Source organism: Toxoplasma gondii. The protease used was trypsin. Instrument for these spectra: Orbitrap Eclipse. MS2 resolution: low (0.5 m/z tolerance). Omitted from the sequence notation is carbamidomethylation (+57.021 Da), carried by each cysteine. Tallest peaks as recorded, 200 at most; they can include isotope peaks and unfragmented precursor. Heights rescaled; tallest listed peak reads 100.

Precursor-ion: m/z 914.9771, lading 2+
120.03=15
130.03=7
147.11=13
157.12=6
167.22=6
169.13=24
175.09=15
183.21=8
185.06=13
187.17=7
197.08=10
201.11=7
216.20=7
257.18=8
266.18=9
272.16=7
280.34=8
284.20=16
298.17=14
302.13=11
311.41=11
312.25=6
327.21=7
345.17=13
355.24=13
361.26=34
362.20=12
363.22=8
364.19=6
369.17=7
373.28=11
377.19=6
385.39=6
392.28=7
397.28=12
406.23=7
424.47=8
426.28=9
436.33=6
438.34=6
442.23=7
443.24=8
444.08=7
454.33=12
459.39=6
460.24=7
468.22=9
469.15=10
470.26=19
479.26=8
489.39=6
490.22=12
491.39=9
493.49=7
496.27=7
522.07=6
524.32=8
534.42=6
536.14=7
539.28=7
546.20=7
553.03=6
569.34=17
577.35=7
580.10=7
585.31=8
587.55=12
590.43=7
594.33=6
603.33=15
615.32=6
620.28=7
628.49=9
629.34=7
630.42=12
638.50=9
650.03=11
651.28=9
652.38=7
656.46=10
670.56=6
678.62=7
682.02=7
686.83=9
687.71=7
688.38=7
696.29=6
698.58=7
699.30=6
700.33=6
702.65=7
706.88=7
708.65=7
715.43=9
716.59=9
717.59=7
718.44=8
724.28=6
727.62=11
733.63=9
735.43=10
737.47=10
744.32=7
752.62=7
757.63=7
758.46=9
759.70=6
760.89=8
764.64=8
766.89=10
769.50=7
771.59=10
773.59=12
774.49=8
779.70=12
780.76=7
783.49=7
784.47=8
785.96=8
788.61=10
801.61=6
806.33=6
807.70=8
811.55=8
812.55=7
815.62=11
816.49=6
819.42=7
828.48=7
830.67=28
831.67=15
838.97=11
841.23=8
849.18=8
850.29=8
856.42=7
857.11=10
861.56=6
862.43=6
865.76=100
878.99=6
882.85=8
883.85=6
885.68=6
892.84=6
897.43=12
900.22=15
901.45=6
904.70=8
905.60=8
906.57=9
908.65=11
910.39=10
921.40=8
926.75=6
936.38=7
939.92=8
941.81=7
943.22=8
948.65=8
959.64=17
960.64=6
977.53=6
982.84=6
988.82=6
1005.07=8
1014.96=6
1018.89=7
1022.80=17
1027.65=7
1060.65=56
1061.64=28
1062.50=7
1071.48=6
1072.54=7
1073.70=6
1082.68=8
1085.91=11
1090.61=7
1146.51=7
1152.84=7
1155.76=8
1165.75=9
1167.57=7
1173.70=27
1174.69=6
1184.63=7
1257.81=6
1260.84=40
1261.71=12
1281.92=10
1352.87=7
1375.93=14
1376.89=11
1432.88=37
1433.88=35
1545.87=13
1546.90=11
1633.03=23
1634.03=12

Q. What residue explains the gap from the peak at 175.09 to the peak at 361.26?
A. They sit 186.17 apart, and that matches tryptophan (W) (residue mass 186.08).

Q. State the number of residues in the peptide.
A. 17 residues in total.

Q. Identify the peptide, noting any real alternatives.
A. VPSLGDSITEGGLLEWR
Match confidence: confident

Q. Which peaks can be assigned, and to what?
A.
  169.13 a2
  175.09 y1
  197.08 b2
  266.18 b3-H2O
  284.20 b3
  361.26 y2
  362.20 y2 M+1
  397.28 b4
  426.28 a5
  436.33 b5-H2O
  454.33 b5
  490.22 y3
  569.34 b6
  587.55 y10(2+)
  603.33 y4
  628.49 a7
  638.50 b7-H2O
  656.46 b7
  698.58 y5-H2O
  716.59 y5
  769.50 b8
  773.59 y6
  774.49 y6 M+1
  830.67 y7
  831.67 y7 M+1
  865.76 y16(2+)
  959.64 y8
  960.64 y8 M+1
  1060.65 y9
  1061.64 y9 M+1
  1155.76 y10-H2O
  1173.70 y10
  1174.69 y10 M+1
  1260.84 y11
  1261.71 y11 M+1
  1375.93 y12
  1376.89 y12 M+1
  1432.88 y13
  1433.88 y13 M+1
  1545.87 y14
  1546.90 y14 M+1
  1633.03 y15
  1634.03 y15 M+1

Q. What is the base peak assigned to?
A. m/z 865.76 is due to y16(2+), that is, the last 16 residues (PSLGDSITEGGLLEWR), charge 2+.